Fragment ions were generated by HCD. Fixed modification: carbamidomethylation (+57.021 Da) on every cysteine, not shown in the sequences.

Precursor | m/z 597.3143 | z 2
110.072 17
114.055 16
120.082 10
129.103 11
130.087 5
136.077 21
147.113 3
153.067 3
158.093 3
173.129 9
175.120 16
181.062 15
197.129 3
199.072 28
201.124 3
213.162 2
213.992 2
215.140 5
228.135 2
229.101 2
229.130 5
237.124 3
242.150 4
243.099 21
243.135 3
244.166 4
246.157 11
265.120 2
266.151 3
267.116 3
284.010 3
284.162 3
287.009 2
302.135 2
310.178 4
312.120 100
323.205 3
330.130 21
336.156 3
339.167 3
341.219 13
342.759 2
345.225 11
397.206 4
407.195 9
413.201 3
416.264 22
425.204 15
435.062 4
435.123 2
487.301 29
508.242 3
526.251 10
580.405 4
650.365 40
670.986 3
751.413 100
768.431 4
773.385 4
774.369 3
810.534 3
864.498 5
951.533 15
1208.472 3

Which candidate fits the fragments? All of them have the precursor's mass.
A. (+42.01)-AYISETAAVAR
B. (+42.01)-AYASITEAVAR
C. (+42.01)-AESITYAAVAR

(+42.01)-AESITYAAVAR, candidate C.

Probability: 99%
Peak assignments:
| m/z | ion |
|---|---|
| 175.120 | y1 |
| 246.157 | y2 |
| 345.225 | y3 |
| 416.264 | y4 |
| 487.301 | y5 |
| 650.365 | y6 |
| 751.413 | y7 |
| 864.498 | y8 |
| 951.533 | y9 |
| 114.055 | b1 |
| 243.099 | b2 |
| 330.130 | b3 |
| 158.093 | y1-17 |
| 229.130 | y2-17 |
| 312.120 | b3-18 |
| 425.204 | b4-18 |
| 526.251 | b5-18 |
| 302.135 | a3 |
| 173.129 | internal-SI-28 |
| 197.129 | internal-IT-18 |
| 201.124 | internal-SI |
| 215.140 | internal-IT |
| 237.124 | internal-TY-28 |
| 242.150 | internal-AAV |
| 265.120 | internal-TY |
| 336.156 | internal-TYA |
| 407.195 | internal-TYAA |
| 136.077 | imm(Y) |